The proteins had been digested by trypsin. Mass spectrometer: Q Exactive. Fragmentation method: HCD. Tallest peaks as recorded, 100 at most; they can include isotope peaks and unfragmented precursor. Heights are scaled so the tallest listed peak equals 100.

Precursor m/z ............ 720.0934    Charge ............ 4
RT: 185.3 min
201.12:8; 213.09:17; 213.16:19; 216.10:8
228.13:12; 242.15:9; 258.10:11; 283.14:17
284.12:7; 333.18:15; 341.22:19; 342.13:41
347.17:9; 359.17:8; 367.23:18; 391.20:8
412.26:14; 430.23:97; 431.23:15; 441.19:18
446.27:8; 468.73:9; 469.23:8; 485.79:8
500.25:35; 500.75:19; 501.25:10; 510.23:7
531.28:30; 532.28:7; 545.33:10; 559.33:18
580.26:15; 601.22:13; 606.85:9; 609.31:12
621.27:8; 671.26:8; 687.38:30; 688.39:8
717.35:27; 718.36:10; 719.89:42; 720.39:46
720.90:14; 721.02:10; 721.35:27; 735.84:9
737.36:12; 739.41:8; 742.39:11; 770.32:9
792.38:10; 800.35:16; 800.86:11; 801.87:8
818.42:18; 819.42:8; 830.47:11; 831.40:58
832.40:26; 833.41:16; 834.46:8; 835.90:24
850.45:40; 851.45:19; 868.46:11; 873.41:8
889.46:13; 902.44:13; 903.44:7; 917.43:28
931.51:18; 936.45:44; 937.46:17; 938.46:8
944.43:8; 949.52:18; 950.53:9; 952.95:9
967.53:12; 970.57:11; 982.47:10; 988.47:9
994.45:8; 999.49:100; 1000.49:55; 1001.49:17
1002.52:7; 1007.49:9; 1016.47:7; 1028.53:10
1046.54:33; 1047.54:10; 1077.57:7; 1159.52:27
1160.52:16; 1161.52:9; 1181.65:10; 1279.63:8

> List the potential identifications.
VLQAFQYVQSNPDEVC(+57.02)PANWTPGEK 99%

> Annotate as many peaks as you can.
333.18 -> y3, 430.23 -> y4, 531.28 -> y5, 717.35 -> y6, 831.40 -> y7, 902.44 -> y8, 999.49 -> y9, 500.25 -> y9++, 1159.52 -> y10, 580.26 -> y10++, 800.35 -> y14++, 213.16 -> b2, 341.22 -> b3, 559.33 -> b5, 687.38 -> b6, 850.45 -> b7, 949.52 -> b8, 1077.57 -> b9, 982.47 -> y9-NH3, 931.51 -> b8-H2O, 213.09 -> int. PD, 216.10 -> int. QS, 228.13 -> int. VQ, 242.15 -> int. LQ, 283.14 -> int. PAN, 284.12 -> int. PGE, 342.13 -> int. PDE, 347.17 -> int. QAF, 391.20 -> int. QYV, 441.19 -> int. PDEV, 510.23 -> int. AFQY, 431.23 -> y4 M+1, 500.75 -> y9++ M+1, 501.25 -> y9++ M+2, 532.28 -> y5 M+1, 718.36 -> y6 M+1, 800.86 -> y14++ M+1, 832.40 -> y7 M+1, 851.45 -> b7 M+1, 903.44 -> y8 M+1, 1000.49 -> y9 M+1, 1001.49 -> y9 M+2, 1160.52 -> y10 M+1, 1161.52 -> y10 M+2

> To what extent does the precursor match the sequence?
The theoretical value, m/z 720.0933, yields a relative error of +0.2 ppm.

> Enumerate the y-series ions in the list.
y3, y4, y5, y6, y7, y8, y9, y10 and y14.

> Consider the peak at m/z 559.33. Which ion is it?
The m/z 559.33 peak is b5, meaning the first 5 residues (VLQAF), charge 1+.

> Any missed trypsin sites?
None present.